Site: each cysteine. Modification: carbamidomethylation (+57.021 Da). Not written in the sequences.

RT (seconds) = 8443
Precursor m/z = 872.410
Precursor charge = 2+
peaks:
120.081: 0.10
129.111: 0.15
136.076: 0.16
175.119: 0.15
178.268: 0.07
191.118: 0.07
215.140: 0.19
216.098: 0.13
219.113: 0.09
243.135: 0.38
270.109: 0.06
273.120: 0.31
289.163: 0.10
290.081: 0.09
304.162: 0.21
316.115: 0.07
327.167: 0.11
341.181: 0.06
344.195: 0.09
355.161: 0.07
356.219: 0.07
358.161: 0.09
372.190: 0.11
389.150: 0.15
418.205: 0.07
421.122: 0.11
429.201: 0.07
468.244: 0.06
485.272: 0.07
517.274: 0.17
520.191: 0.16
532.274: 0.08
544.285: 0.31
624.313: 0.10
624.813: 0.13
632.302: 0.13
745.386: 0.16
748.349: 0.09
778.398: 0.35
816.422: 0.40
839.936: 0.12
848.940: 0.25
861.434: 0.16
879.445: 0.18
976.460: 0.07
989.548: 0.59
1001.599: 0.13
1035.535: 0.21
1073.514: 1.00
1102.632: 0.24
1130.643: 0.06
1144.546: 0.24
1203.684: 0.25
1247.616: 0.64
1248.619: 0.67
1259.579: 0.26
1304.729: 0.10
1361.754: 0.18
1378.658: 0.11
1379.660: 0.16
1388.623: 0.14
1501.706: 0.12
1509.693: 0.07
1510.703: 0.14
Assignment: IELEDAPDLTDIDER, probability 0.90
Modifications: none
Theoretical neutral mass: 1742.8210 Da
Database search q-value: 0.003
Protein match: Chromosome partition protein Smc (smc, Q2KBH5)
Species: Rhizobium etli
Measured neutral mass: 1742.805 Da
Stretches of unproven order: I1-E2, T10-D11, I12-D13
Fragment annotation:
175.119 y1
304.162 y2
532.274 y4
748.349 y6
861.434 y7
976.460 y8
1073.514 y9
1144.546 y10
1259.579 y11
1388.623 y12
1501.706 y13
243.135 b2
356.219 b3
215.140 a2
316.115 int(EDA)
358.161 int(LED)
429.201 int(LEDA)

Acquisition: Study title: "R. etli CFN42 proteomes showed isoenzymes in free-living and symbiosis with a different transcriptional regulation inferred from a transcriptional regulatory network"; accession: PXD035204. Species of origin: Rhizobium etli CFN 42. The sample: strain: CFN42; material: free-living cells; setting: free-living culture; time: 6 h growth; medium: minimal medium with ammonium chloride and succinate. Peptides were produced with trypsin as the protease. How were the spectra acquired? On LTQ, using HCD.